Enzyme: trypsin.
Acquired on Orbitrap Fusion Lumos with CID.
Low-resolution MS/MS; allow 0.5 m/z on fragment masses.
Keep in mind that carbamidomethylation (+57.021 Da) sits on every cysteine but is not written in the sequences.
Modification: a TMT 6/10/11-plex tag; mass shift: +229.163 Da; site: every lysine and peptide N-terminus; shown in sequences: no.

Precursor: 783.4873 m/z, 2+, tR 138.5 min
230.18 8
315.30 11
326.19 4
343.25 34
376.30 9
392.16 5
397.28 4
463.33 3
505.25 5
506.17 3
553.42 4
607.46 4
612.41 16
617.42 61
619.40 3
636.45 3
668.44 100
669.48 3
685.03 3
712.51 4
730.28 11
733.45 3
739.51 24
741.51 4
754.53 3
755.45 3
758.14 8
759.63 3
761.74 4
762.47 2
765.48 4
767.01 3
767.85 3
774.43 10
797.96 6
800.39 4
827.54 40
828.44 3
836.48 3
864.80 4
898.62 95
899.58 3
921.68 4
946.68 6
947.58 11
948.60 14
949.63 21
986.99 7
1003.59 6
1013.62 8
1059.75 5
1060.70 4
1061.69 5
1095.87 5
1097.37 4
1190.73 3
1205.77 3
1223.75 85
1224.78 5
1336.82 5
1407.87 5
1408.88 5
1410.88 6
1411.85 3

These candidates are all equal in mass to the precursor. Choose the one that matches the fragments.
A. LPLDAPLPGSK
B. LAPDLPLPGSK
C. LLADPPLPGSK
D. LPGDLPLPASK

Which one? A, LPLDAPLPGSK.

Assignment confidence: high, 99%
Peak annotations: {"y1": 376.30, "y2": 463.33, "y4": 617.42, "y6": 827.54, "y7": 898.62, "y8": 1013.62, "y10": 1223.75, "y10(2+)": 612.41, "b1": 343.25, "b3": 553.42, "b4": 668.44, "b5": 739.51, "b6": 836.48, "b7": 949.63, "b10": 1190.73, "y5-18": 712.51, "y10-18": 1205.77, "a1": 315.30, "a7": 921.68, "prec-18(2+)": 774.43, "b4 isotope": 669.48, "y6 isotope": 828.44, "y7 isotope": 899.58, "y10 isotope": 1224.78}